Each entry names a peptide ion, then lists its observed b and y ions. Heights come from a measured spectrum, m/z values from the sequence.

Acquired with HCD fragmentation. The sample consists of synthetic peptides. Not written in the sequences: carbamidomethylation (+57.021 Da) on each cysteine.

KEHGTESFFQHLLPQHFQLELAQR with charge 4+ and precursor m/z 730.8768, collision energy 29
<pre>
175.119 ... 20 <y1>
258.145 ... 11 <b2>
303.178 ... 7 <y2>
374.215 ... 11 <y3>
395.204 ... 14 <b3>
458.712 ... 7 <b8++>
487.299 ... 18 <y4>
502.780 ... 14 <y8++>
532.246 ... 9 <b9++>
571.309 ... 32 <y9++>
577.321 ... 23 <y14+++>
596.275 ... 14 <b10++>
616.341 ... 45 <y5>
639.652 ... 20 <b16+++>
664.805 ... 39 <b11++>
669.030 ... 5 <y16+++>
682.315 ... 5 <b6>
683.865 ... 100 <y11++>
688.674 ... 11 <b17+++>
718.053 ... 5 <y17+++>
721.347 ... 34 <b12++>
729.425 ... 70 <y6>
740.407 ... 57 <y12++>
769.055 ... 5 <b19+++>
777.889 ... 39 <b13++>
796.949 ... 25 <y13++>
812.069 ... 9 <b20+++>
823.761 ... 7 <y20+++>
826.415 ... 7 <b14++>
842.768 ... 20 <y21+++>
857.484 ... 75 <y7>
865.478 ... 30 <y14++>
873.443 ... 7 <b22+++>
888.454 ... 27 <y22+++>
890.444 ... 48 <b15++>
916.416 ... 16 <b8>
929.508 ... 7 <y15++>
931.468 ... 7 <y23+++>
958.974 ... 16 <b16++>
1004.552 ... 55 <y8>
1032.508 ... 5 <b17++>
1063.484 ... 11 <b9>
1141.611 ... 9 <y9>
1191.543 ... 23 <b10>
1269.670 ... 9 <y10>
</pre>

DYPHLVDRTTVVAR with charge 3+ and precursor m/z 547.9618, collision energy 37
<pre>
175.119 ... 27 <y1>
246.156 ... 2 <y2>
279.098 ... 3 <b2>
345.224 ... 6 <y3>
401.748 ... 26 <y7++>
444.293 ... 3 <y4>
459.262 ... 5 <y8++>
508.796 ... 37 <y9++>
513.209 ... 2 <b4>
545.341 ... 6 <y5>
565.338 ... 100 <y10++>
633.867 ... 58 <y11++>
646.388 ... 7 <y6>
682.394 ... 63 <y12++>
802.489 ... 2 <y7>
</pre>

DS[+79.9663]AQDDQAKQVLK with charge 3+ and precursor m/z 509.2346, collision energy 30
<pre>
147.113 ... 51 <y1>
260.197 ... 23 <y2>
359.265 ... 12 <y3>
407.761 ... 16 <y7++>
465.274 ... 24 <y8++>
487.324 ... 17 <y4>
522.788 ... 100 <y9++>
586.817 ... 77 <y10++>
615.419 ... 8 <y5>
622.336 ... 28 <y11++>
686.456 ... 13 <y6>
929.541 ... 6 <y8>
1044.568 ... 9 <y9>
</pre>

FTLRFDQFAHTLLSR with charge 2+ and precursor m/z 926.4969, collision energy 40
<pre>
175.119 ... 81 <y1>
249.123 ... 38 <b2>
262.151 ... 25 <y2>
375.235 ... 14 <y3>
454.735 ... 7 <b7++>
488.319 ... 22 <y4>
518.309 ... 28 <b4>
589.367 ... 27 <y5>
632.317 ... 30 <b10++>
665.377 ... 4 <b5>
682.841 ... 37 <b11++>
726.426 ... 28 <y6>
739.383 ... 7 <b12++>
745.897 ... 4 <y12++>
780.404 ... 93 <b6>
797.463 ... 34 <y7>
802.439 ... 6 <y13++>
908.462 ... 31 <b7>
944.531 ... 30 <y8>
1055.531 ... 38 <b8>
1072.590 ... 72 <y9>
1126.568 ... 100 <b9>
1187.617 ... 25 <y10>
1263.627 ... 10 <b10>
1334.685 ... 35 <y11>
</pre>

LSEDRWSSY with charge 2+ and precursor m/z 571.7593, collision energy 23
<pre>
182.081 ... 55 <y1>
201.123 ... 42 <b2>
269.113 ... 53 <y2>
356.145 ... 9 <y3>
437.706 ... 6 <b7++>
445.193 ... 5 <b4>
471.701 ... 5 <y7++>
481.222 ... 13 <b8++>
515.217 ... 5 <y8++>
542.225 ... 4 <y4>
601.294 ... 10 <b5>
698.326 ... 9 <y5>
787.373 ... 19 <b6>
813.353 ... 29 <y6>
874.405 ... 60 <b7>
942.395 ... 93 <y7>
961.437 ... 57 <b8>
1029.427 ... 100 <y8>
</pre>

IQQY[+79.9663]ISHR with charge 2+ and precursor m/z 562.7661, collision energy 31
<pre>
175.119 ... 24 <y1>
242.150 ... 46 <b2>
312.178 ... 13 <y2>
370.208 ... 7 <b3>
378.165 ... 2 <y5++>
399.210 ... 34 <y3>
442.195 ... 13 <y6++>
506.224 ... 21 <y7++>
512.294 ... 29 <y4>
613.238 ... 7 <b4>
726.322 ... 2 <b5>
755.324 ... 50 <y5>
883.382 ... 100 <y6>
1011.441 ... 2 <y7>
</pre>

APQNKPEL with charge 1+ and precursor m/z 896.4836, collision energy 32
<pre>
169.097 ... 16 <b2>
297.156 ... 23 <b3>
358.197 ... 30 <y3>
411.199 ... 66 <b4>
486.292 ... 28 <y4>
539.294 ... 100 <b5>
600.335 ... 12 <y5>
765.389 ... 12 <b7>
825.446 ... 12 <y7>
</pre>

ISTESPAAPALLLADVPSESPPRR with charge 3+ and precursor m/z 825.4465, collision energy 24
<pre>
201.123 ... 6 <b2>
302.171 ... 1 <b3>
431.214 ... 6 <b4>
512.780 ... 4 <y9++>
518.246 ... 6 <b5>
612.358 ... 1 <y5>
757.373 ... 2 <b8>
859.483 ... 29 <y16++>
895.002 ... 7 <y17++>
930.521 ... 7 <y18++>
979.047 ... 100 <y19++>
1022.563 ... 44 <y20++>
1024.553 ... 5 <y9>
1087.084 ... 12 <y21++>
1137.608 ... 10 <y22++>
1181.124 ... 8 <y23++>
</pre>

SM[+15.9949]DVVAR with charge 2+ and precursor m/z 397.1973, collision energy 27
<pre>
175.119 ... 7 <y1>
235.075 ... 14 <b2>
246.156 ... 10 <y2>
345.224 ... 23 <y3>
350.102 ... 10 <b3>
353.681 ... 7 <y6++>
444.293 ... 22 <y4>
449.170 ... 2 <b4>
559.320 ... 100 <y5>
706.355 ... 1 <y6>
</pre>

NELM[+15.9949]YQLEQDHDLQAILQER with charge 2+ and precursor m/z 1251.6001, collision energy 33
<pre>
175.119 ... 38 <y1>
244.093 ... 54 <b2>
304.162 ... 25 <y2>
357.177 ... 62 <b3>
432.220 ... 51 <y3>
504.212 ... 55 <b4>
545.304 ... 100 <y4>
611.831 ... 3 <y10++>
658.388 ... 46 <y5>
667.276 ... 14 <b5>
729.425 ... 62 <y6>
795.334 ... 17 <b6>
797.895 ... 3 <y13++>
854.437 ... 18 <y14++>
857.484 ... 45 <y7>
908.418 ... 12 <b7>
918.466 ... 12 <y15++>
970.568 ... 80 <y8>
999.998 ... 29 <y16++>
1037.461 ... 5 <b8>
1073.515 ... 15 <y17++>
1085.595 ... 48 <y9>
1130.057 ... 15 <y18++>
1222.654 ... 85 <y10>
1337.681 ... 38 <y11>
1465.739 ... 34 <y12>
1594.782 ... 32 <y13>
1707.866 ... 15 <y14>
1835.925 ... 3 <y15>
</pre>